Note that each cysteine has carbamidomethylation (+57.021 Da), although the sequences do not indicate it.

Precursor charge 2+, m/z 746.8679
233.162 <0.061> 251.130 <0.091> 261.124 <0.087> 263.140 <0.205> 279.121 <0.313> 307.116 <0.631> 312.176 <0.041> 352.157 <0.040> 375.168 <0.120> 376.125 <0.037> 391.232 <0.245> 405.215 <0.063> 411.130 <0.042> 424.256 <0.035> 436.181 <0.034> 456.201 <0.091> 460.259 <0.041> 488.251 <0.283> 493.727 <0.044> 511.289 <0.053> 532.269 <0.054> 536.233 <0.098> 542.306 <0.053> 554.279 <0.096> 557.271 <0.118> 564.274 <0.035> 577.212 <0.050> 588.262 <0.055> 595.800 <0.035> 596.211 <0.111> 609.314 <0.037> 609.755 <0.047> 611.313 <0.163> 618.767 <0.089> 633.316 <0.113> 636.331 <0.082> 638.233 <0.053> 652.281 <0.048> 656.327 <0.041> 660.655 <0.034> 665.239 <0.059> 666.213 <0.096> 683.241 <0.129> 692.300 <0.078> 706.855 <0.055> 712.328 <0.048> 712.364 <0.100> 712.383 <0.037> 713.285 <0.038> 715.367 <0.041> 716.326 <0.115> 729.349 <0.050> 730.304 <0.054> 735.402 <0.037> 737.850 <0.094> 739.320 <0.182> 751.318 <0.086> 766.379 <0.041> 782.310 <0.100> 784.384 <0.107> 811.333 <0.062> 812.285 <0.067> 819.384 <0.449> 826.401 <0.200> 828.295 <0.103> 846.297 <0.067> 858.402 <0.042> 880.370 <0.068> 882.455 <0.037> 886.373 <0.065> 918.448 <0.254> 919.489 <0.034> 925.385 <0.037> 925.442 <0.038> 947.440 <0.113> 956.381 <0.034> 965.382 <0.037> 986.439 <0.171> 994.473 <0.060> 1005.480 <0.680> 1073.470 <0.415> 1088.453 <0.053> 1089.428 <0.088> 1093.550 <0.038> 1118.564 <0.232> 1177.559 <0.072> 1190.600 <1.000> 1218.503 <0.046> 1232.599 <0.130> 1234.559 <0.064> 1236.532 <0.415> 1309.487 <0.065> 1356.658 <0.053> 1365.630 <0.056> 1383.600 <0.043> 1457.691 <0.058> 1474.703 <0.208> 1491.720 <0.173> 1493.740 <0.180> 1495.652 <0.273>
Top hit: M[Oxidation]INLSVADTIDER 99%
Modified residues: oxidation on M1 | Calculated mass: 1491.7239 Da | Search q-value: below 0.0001 | Neutral mass: 1491.721 Da | Residues the ladder does not order: M1-I2, A7-D8, I10-R13
Peak annotations:
ion	m/z
b2	261.124
b3	375.168
b4-CH4SO	424.256
a4	460.259
b4	488.251
b5-CH4SO	511.289
y4	532.269
b5-H2O	557.271
y5	633.316
y7	819.384
y8	918.448
y9	1005.480
y10	1118.564
y11	1232.599

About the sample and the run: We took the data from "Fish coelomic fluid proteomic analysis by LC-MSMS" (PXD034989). Peptides were generated by digestion with trypsin. For these measurements the instrument was timsTOF Pro.